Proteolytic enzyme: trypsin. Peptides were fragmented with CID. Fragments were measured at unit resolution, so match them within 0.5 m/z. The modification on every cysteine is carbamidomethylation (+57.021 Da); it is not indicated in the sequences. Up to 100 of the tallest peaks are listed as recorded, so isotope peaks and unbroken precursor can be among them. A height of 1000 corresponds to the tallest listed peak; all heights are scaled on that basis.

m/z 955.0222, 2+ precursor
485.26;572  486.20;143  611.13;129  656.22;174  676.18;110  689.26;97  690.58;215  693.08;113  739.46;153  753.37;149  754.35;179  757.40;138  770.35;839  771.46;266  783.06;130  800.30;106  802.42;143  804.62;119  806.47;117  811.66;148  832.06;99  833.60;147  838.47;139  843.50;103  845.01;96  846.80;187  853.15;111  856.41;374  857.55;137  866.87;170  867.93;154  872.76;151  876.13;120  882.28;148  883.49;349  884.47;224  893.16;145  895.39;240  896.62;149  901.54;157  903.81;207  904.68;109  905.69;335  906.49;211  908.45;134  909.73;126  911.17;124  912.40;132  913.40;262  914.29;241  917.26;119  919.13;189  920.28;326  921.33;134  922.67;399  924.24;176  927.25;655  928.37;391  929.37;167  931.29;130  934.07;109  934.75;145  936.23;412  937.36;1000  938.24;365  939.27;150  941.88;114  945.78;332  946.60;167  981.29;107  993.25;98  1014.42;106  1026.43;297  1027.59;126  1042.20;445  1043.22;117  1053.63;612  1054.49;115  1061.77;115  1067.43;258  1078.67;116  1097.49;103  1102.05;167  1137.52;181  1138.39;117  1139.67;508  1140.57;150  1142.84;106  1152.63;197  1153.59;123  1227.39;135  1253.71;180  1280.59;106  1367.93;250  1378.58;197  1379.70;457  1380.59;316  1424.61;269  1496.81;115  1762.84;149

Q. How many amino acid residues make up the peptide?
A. 18 residues.

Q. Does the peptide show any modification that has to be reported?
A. No, nothing to report.

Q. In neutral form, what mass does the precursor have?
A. Evaluating 2 × (m/z − 1.00728) gives 1908.030 Da.

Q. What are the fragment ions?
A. y(4)+ 485.26; y(6)+ +GN 656.22; y(7)+ +N 770.35; y(8)+ +L 883.49; y(10)+ +VA 1053.63; y(11)+ +V 1152.63; y(12)+ +Q 1280.59; y(14)+ +ES 1496.81; b(7)+ 757.40; b(8)+ +V 856.41; b(10)+ +VA 1026.43; b(11)+ +L 1139.67; b(12)+ +N 1253.71; b(17)+ 1762.84; y(7)-NH3+ 753.37; b(8)-H2O+ 838.47; parent-H2O++ 945.78; y(4)+ isotope 486.20; y(7)+ isotope 771.46; b(8)+ isotope 857.55; y(8)+ isotope 884.47; b(10)+ isotope 1027.59; y(10)+ isotope 1054.49; b(11)+ isotope 1140.57; y(11)+ isotope 1153.59

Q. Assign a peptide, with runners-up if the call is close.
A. LEGIESQVVALNGNPQLK (almost certain)

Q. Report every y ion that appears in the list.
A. y4, y6, y7, y8, y10, y11, y12 and y14.

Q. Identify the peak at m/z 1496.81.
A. The peak at m/z 1496.81 comes from y(14)+, that is, the last 14 residues (ESQVVALNGNPQLK), charge 1+.